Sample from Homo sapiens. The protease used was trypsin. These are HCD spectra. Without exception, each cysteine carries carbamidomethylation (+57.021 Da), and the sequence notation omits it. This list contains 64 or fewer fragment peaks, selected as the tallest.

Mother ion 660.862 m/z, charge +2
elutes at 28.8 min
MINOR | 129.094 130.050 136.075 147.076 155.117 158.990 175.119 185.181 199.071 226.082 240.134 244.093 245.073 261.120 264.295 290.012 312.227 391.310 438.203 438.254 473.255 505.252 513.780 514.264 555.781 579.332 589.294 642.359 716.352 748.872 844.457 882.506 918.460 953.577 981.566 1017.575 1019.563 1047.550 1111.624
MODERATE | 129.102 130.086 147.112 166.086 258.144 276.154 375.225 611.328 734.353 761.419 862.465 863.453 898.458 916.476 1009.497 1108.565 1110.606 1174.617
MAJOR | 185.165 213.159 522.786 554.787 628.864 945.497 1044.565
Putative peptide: VIVM[Oxidation]TTREVEK - very strong, 99%
PTMs: oxidation on M4 | Monoisotopic mass: 1319.7119 Da | Matched intensity: 78% | Cleavages seen: 8 of 10 | Precursor neutral mass: 1319.709 Da
Labelled peaks: 185.165 = a2 | 628.864 = prec-CH4SO++ | 213.159 = b2 | 522.786 = y9-CH4SO++ | 1044.565 = y9-CH4SO | 554.787 = y9++ | 945.497 = y8-CH4SO | 1108.565 = y9 | 862.465 = y7 | 258.144 = y2-H2O | 129.102 = y1-H2O | 147.112 = y1 | 1009.497 = y8 | 130.086 = y1-NH3 | 276.154 = y2 | 761.419 = y6 | 375.225 = y3 | 1174.617 = b10 | 611.328 = y10++ | 473.255 = y8-CH4SO++ | 505.252 = y8++ | 981.566 = b9-CH4SO | 882.506 = b8-CH4SO | 579.332 = y10-CH4SO++ | 312.227 = b3 | 844.457 = y7-H2O | 514.264 = internal REVE | 642.359 = y5-H2O